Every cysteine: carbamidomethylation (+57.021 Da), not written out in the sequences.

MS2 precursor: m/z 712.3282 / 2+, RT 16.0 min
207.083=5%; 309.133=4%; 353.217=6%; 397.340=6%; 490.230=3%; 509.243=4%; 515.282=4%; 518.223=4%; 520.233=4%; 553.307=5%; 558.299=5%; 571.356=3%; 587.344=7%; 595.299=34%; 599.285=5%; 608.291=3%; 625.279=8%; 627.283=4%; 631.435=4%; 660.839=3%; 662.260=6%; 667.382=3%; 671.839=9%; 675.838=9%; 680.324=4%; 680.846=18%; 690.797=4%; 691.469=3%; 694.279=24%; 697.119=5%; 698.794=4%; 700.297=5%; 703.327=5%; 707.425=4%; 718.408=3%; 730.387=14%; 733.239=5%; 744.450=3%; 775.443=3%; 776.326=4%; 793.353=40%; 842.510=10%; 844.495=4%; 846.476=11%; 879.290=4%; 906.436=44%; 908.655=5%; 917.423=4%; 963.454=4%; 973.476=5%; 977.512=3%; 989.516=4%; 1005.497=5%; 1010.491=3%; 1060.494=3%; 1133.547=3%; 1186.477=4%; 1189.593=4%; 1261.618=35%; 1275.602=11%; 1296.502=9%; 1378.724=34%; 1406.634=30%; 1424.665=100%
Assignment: M(+15.99)SPSVLVACCQR (confidence 0.90)
Modified residues: oxidation on M1
Molecular formula: C56H98N18O19S3
Calculated mass: 1422.6418 Da
Matched intensity: 28%
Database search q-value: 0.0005
Neutral mass: 1422.642 Da
Order taken from the database: M1-S2, P3-S4, A8-R12
Ion assignments: a2 at 207.083 | y10²⁺ at 595.299 | y5 at 694.279 | prec-H2O²⁺ at 703.327 | b7 at 730.387 | y6-NH3 at 776.326 | y6 at 793.353 | y7 at 906.436 | y8 at 1005.497 | y10 at 1189.593

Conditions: Sample source (organism): Phytophthora nicotianae. Conditions of this sample: material: zoospore flagella membrane fraction; time: zoospore stage; medium: V8 liquid medium, then 2% water agar for 7 days, zoospores released in water; extract: membrane-enriched (Mem-PER), SDS-PAGE gel band in-gel tryptic digest. Proteins were subjected to digestion with trypsin. Measurements were performed with timsTOF Pro as the instrument.